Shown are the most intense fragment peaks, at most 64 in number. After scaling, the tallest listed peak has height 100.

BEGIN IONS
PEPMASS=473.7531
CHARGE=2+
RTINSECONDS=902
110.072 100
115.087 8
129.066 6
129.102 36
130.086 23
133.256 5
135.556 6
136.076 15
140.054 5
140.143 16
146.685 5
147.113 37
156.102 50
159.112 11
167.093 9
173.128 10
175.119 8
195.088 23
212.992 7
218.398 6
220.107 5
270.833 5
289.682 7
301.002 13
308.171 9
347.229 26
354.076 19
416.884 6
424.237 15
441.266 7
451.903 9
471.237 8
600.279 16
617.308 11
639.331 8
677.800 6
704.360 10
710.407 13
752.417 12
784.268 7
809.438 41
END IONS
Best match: HGLYEK(+72.02)K (confidence 0.90)
Mods: lactylation on K6
Calculated mass: 945.4920 Da
Mass error: -0.4 ppm
Bonds covered: 6 of 6
Neutral mass: 945.492 Da
Order taken from the database: none
Fragment assignments:
110.072	imm H
129.102	y1-H2O
130.086	y1-NH3
136.076	imm Y
147.113	y1
167.093	a2
195.088	b2
308.171	b3
347.229	y2
471.237	b4
600.279	b5
639.331	y4
752.417	y5
809.438	y6

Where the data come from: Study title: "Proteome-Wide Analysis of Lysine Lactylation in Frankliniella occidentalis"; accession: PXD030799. The analysed material came from Frankliniella sp. BIOUG14947-G11. Recorded for this sample: material: whole insect; extract: anti-lactyllysine immunoaffinity enrichment. Protease for the digest: trypsin. The fragmentation method was HCD, and the measurements were made on Q Exactive HF.